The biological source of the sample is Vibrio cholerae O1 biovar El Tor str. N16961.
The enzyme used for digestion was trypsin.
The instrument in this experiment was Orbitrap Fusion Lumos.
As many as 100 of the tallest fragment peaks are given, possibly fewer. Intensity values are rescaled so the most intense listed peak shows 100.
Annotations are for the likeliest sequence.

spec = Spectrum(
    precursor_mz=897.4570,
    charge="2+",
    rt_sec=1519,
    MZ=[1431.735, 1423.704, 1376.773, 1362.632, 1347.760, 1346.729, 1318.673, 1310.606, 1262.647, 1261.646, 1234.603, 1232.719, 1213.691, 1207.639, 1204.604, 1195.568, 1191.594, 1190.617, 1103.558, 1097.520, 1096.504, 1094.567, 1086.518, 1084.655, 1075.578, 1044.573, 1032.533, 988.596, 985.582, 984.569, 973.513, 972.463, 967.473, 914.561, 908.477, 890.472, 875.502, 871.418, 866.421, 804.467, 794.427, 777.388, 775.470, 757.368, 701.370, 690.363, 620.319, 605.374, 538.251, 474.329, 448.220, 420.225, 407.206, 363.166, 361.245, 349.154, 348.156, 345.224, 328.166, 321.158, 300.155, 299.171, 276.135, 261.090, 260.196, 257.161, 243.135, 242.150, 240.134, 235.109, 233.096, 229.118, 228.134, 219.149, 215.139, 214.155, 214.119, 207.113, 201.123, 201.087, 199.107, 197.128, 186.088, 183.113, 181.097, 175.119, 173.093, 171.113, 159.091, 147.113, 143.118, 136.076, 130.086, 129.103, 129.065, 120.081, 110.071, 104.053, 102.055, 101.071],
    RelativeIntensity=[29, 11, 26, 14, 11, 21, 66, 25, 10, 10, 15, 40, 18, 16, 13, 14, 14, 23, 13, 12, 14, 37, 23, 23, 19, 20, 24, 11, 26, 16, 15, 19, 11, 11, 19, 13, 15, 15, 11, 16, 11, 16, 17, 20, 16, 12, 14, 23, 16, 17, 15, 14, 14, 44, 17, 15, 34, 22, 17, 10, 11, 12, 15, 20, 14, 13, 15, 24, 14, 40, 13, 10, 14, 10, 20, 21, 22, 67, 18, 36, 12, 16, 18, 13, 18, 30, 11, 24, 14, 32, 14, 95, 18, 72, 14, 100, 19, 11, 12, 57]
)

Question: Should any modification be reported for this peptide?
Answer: None.

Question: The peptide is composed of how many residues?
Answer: The peptide has 17 residues.

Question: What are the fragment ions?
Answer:
mz,ion
147.113,y1
260.196,y2
361.245,y3
474.329,y4
605.374,y5
775.470,y7
1075.578,y10
1190.617,y11
1261.646,y12
1318.673,y13
1431.735,y14
235.109,b2
363.166,b3
129.103,y1-H2O
130.086,y1-NH3
207.113,a2
242.150,internal IGA
299.171,internal QIG
300.155,internal EAV
101.071,Imm-Q
102.055,Imm-E
104.053,Imm-M
120.081,Imm-F
1262.647,y12 iso1

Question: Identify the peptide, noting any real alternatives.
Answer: SFQIGADNGEAVMLTLK
Match confidence: very strong

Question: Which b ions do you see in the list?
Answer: b2 and b3.

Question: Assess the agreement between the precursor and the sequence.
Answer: Theory gives m/z 897.4587; the error is then -1.9 ppm.

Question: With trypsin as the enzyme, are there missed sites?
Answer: It has none.

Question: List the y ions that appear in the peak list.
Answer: y1, y2, y3, y4, y5, y7, y10, y11, y12, y13 and y14.